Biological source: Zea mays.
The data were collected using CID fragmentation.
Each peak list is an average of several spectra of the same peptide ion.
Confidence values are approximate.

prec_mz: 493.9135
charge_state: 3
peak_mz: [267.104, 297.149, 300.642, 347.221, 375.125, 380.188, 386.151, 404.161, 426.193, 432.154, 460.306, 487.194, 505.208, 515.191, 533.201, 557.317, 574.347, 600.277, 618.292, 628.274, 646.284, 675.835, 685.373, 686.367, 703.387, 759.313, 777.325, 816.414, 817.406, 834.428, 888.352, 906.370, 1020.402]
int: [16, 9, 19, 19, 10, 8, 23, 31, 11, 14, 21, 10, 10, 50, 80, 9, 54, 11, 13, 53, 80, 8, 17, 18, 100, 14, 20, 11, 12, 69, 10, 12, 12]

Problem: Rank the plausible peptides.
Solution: EHHEIMENLSIK 99%

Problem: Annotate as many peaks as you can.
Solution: 703.387 -> y6 | 646.284 -> b5 | 533.201 -> b4 | 834.428 -> y7 | 574.347 -> y5 | 628.274 -> b5-18 | 515.191 -> b4-18 | 404.161 -> b3 | 386.151 -> b3-18 | 460.306 -> y4 | 777.325 -> b6 | 347.221 -> y3 | 686.367 -> y6-17 | 685.373 -> y6-18 | 267.104 -> b2 | 759.313 -> b6-18 | 618.292 -> a5 | 817.406 -> y7-17 | 906.370 -> b7 | 1020.402 -> b8 | 816.414 -> y7-18 | 888.352 -> b7-18 | 375.125 -> internal MEN | 505.208 -> a4 | 557.317 -> y5-17 | 380.188 -> internal HEI | 675.835 -> y11^2+

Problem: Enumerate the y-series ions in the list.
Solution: y3, y4, y5, y6, y7 and y11.

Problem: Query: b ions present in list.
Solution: b2, b3, b4, b5, b6, b7 and b8.

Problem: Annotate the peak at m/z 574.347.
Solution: The annotation at m/z 574.347 is y5, which stands for the last 5 residues (NLSIK), charge 1+.